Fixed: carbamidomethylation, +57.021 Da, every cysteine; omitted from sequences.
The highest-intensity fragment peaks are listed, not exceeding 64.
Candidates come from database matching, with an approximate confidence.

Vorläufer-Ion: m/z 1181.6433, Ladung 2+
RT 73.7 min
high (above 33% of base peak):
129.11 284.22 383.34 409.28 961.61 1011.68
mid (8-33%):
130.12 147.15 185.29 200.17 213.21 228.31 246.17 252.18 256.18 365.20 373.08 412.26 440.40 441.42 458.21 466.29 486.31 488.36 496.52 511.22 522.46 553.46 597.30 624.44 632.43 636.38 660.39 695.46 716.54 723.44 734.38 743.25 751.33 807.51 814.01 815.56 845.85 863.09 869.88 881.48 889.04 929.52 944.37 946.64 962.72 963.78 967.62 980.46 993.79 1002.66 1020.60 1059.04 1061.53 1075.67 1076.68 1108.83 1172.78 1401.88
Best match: LVKPWVGGYTGKDPLDNIYVK (99%)
Theoretical neutral mass: 2361.2733 Da | Intensity explained: 48% | Bond coverage: 11 of 20 | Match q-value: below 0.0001 | Precursor neutral mass: 2361.272 Da | Order taken from the database: L1-V2, P4-W5, G7-D13, P14-L15
Assigned peaks: [(129.11, "y1-H2O"), (147.15, "y1"), (185.29, "a2"), (213.21, "b2"), (246.17, "y2"), (409.28, "y3"), (522.46, "y4"), (624.44, "b5"), (636.38, "y5"), (695.46, "a6"), (723.44, "b6"), (734.38, "y6-NH3"), (751.33, "y6"), (869.88, "y16²⁺"), (961.61, "y8"), (962.72, "y8 M+1"), (1011.68, "y18²⁺"), (1059.04, "b19²⁺"), (1075.67, "y19²⁺"), (1172.78, "precursor-H2O²⁺"), (1401.88, "b13")]

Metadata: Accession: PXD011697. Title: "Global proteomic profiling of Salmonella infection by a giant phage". The sample was digested using trypsin. Which instrument? Orbitrap Fusion Lumos. Fragment tolerance: 0.5 m/z.